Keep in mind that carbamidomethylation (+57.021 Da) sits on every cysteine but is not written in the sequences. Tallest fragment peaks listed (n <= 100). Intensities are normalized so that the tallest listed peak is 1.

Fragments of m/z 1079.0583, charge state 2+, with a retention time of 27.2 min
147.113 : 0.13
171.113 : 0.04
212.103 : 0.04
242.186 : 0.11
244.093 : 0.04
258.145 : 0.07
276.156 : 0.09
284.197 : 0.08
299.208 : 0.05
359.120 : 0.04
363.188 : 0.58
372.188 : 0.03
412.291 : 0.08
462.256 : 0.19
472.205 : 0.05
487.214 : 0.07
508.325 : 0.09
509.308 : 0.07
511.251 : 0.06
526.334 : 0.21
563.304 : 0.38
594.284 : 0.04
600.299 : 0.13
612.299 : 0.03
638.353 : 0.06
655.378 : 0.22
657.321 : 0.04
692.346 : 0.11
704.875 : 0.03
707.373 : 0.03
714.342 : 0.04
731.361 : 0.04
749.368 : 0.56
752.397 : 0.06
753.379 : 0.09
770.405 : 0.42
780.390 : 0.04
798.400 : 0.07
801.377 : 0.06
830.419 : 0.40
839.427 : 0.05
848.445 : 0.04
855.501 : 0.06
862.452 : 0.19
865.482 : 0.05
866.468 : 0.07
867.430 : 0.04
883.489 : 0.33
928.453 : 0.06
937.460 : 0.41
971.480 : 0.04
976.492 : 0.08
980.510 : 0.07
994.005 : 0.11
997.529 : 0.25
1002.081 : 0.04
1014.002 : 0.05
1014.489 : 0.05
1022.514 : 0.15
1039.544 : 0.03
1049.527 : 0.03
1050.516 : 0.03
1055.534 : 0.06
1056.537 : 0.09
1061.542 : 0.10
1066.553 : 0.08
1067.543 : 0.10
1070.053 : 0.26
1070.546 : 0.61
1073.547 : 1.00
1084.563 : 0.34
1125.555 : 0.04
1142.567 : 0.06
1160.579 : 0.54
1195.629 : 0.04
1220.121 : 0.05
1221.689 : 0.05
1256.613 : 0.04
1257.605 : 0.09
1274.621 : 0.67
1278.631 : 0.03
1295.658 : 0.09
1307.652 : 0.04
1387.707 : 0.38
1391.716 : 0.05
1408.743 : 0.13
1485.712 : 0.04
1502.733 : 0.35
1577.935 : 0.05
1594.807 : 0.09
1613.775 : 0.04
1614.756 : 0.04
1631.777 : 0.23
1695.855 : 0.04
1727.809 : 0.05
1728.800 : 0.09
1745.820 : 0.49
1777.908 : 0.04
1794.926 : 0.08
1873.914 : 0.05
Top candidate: IGIKNEDINSPNLGETVSEK, 0.99
Formula: C91H153N25O35 | Error: +2.8 ppm | Matched intensity: 88% | Cleavages seen: 19 of 19 | Measured neutral mass: 2156.102 Da | Order taken from the database: none
Fragment ions:
m/z 1073.547: y10
m/z 1274.621: y12
m/z 1070.546: prec-17^2
m/z 363.188: y3
m/z 749.368: y7
m/z 1160.579: y11
m/z 1745.820: y16
m/z 770.405: b7
m/z 937.460: y17^2
m/z 1387.707: y13
m/z 563.304: y5
m/z 1502.733: y14
m/z 1084.563: b10
m/z 883.489: b8
m/z 1070.053: prec-18^2
m/z 997.529: b9
m/z 1631.777: y15
m/z 655.378: b6
m/z 526.334: b5
m/z 462.256: y4
m/z 862.452: y8
m/z 1022.514: y19^2
m/z 1408.743: b13
m/z 147.113: y1
m/z 692.346: y6
m/z 242.186: int(IK)
m/z 994.005: y18^2
m/z 1067.543: b10-17
m/z 508.325: b5-18
m/z 753.379: b7-17
m/z 276.156: y2
m/z 1295.658: b12
m/z 1594.807: b15
m/z 1257.605: y12-17
m/z 1728.800: y16-17
m/z 976.492: y9
m/z 1794.926: b17
m/z 412.291: b4
m/z 1066.553: b10-18
m/z 284.197: b3
m/z 509.308: b5-17
m/z 866.468: b8-17
m/z 258.145: y2-18
m/z 487.214: int(KNED)
m/z 980.510: b9-17
m/z 928.453: y17-18^2
m/z 1055.534: y10-18
m/z 638.353: b6-17
m/z 511.251: int(PNLGE)
m/z 752.397: b7-18
m/z 1142.567: y11-18
m/z 865.482: b8-18
m/z 839.427: b16-18^2
m/z 1391.716: b13-17
m/z 299.208: int(GIK)
m/z 1014.002: y19-17^2
m/z 1727.809: y16-18
m/z 472.205: int(NEDI)
m/z 1873.914: y17
m/z 171.113: b2
m/z 1613.775: y15-18
m/z 1485.712: y14-17
m/z 1777.908: b17-17
m/z 212.103: int(PN)
m/z 1256.613: y12-18
m/z 1695.855: b16
m/z 1614.756: y15-17
m/z 359.120: int(NED)
m/z 731.361: y7-18
m/z 244.093: int(NE)
m/z 704.875: b13^2
m/z 372.188: int(KNE)
m/z 612.299: int(PNLGET)
m/z 1278.631: b12-17

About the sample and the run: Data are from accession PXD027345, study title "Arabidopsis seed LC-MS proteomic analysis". The sample derives from Arabidopsis thaliana. Freeze-dried seeds extracted in Tris/sucrose/KCl/MgCl2 buffer with cycloheximide and chloramphenicol; chloroform/methanol precipitation; tryptic digest; Oasis HLB SPE cleanup; nanoAcquity 2-D UPLC coupled to Q Exactive HF. Sample conditions: strain: Columbia-0; material: germinating seeds; genotype: wild type; extract: total protein, chloroform/methanol precipitation, tryptic digest. The protease here was trypsin. Setup: Q Exactive HF, HCD.